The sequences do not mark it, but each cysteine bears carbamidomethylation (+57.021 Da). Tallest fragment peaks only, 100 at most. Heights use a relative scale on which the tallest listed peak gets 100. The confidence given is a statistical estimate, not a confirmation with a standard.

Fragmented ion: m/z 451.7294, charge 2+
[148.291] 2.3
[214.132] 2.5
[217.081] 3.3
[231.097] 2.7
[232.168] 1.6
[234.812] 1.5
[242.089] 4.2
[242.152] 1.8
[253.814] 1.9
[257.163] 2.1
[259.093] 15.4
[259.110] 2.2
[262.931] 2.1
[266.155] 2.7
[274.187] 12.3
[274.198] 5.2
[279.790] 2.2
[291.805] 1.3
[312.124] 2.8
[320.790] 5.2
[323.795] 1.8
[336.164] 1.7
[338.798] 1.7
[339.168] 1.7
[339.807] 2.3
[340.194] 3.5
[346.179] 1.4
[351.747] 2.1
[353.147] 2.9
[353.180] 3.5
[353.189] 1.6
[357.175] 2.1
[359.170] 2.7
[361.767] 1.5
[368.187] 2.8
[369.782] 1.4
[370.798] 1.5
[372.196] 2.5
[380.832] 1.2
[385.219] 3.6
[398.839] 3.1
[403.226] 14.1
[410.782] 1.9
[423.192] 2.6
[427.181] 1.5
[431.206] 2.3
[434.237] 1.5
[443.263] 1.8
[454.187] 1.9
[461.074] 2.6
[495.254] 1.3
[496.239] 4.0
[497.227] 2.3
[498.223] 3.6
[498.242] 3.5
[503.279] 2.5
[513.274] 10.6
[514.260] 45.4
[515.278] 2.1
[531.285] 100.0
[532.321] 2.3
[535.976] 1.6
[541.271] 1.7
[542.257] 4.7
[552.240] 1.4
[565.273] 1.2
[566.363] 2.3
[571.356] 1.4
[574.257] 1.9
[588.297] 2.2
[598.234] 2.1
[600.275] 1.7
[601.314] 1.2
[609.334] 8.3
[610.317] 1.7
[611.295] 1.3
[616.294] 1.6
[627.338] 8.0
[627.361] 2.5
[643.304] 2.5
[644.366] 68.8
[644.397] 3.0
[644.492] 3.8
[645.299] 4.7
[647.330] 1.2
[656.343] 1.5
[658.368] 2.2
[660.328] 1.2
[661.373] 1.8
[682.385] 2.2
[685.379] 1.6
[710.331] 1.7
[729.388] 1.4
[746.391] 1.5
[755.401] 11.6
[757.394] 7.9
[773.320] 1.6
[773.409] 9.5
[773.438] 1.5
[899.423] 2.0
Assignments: 274.187 = y2+; 403.226 = y3+; 531.285 = y4+; 644.366 = y5+; 773.409 = y6+; 259.093 = b2+; 257.163 = y2-NH3+; 385.219 = y3-H2O+; 513.274 = y4-H2O+; 514.260 = y4-NH3+; 627.338 = y5-NH3+; 755.401 = y6-H2O+; 710.331 = b6-H2O+; 231.097 = a2+; 357.175 = internal-QEV
Candidate: EEIQEVR (firm, 99%)
PTMs: none; Theoretical neutral mass: 901.4505 Da; Intensity explained: 60%; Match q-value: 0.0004; Source protein: Pyruvate dehydrogenase E1 component subunit alpha, somatic form, mitochondrial (PDHA1, A7MB35); Measured neutral mass: 901.444 Da

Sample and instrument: Material from Bos taurus was analysed. The study compares the proteome of bovine embryos developed in vivo (recovered from superovulated, inseminated donors) with embryos produced in vitro, to assess the maternal contribution to early development. Pools of 4 grade-1 embryos at five stages (4-6 cell, 8-12 cell, morula, compact morula, blastocyst) were analysed by label-free quantitative nanoLC-MS/MS, with 3-4 pools per origin and stage. Sample conditions: material: pool of 4 embryos; time: 8-12 cell stage. Protease for the digest: trypsin. The measurements were made on timsTOF.